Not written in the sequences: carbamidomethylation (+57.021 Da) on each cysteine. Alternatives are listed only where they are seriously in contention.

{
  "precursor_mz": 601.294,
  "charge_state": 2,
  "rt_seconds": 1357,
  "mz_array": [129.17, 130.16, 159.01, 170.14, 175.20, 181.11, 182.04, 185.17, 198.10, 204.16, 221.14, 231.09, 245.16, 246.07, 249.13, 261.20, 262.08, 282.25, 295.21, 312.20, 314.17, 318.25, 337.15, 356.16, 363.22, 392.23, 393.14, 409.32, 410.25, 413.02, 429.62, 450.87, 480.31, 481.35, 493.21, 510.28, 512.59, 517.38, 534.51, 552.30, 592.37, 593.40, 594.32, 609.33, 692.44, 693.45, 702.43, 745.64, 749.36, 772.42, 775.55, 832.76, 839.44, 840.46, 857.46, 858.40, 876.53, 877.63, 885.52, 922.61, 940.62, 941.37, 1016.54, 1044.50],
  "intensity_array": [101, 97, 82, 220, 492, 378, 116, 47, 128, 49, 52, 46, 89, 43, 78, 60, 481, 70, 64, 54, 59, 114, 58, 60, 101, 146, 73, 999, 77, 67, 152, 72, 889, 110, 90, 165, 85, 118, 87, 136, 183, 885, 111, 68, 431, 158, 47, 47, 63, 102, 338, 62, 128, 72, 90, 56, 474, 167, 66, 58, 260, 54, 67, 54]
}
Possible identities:
- NM(+15.99)TM(+15.99)VLAPHR | almost certain
Mods: oxidation on M2 and oxidation on M4 | Chemical formula: C49H84N16O15S2 | Explained intensity: 58% | Backbone bonds with an ion: 8 of 9 | Species: Mycolicibacterium smegmatis | Order not shown by the fragments: N1-M2
Peak annotations: [(175.20, "y1"), (245.16, "b2-NH3"), (262.08, "b2"), (295.21, "y2-NH3"), (312.20, "y2"), (363.22, "b3"), (392.23, "y3-NH3"), (409.32, "y3"), (410.25, "y3 M+1"), (480.31, "y4"), (481.35, "y4 M+1"), (493.21, "b4-NH3"), (510.28, "b4"), (592.37, "parent-H2O 2+"), (593.40, "y5"), (594.32, "y5 M+1"), (609.33, "b5"), (692.44, "y6"), (693.45, "y6 M+1"), (839.44, "y7"), (840.46, "y7 M+1"), (922.61, "y8-H2O"), (940.62, "y8")]

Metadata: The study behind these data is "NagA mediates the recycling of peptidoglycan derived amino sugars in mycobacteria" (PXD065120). Organism of origin: Mycolicibacterium smegmatis. Experimental condition: material: whole cells; medium: Middlebrook 7H9; time: mid-exponential phase (OD600 0.8); genotype: wild type. Proteolysis: trypsin. Mass spectrometer: Orbitrap Fusion. MS2 resolution: low (0.5 m/z tolerance).